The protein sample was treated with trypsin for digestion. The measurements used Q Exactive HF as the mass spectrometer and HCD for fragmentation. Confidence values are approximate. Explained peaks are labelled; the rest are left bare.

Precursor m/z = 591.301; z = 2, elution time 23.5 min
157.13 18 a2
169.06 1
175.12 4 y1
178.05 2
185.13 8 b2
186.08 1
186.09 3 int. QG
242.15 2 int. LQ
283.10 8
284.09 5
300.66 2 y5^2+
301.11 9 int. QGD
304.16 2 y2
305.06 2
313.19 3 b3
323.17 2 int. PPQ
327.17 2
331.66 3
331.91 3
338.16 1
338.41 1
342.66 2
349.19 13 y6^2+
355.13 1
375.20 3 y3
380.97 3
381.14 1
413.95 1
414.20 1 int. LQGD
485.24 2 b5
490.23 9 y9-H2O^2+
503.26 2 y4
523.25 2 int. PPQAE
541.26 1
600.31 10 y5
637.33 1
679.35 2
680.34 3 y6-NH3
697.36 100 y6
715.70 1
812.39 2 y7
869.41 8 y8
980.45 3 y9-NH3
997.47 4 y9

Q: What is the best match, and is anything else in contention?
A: ALQGDPPQAER
Probability correct: 99%

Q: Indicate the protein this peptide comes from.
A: Amyloid beta precursor like protein 1 (Aplp1, Q03157), residues 402 to 412.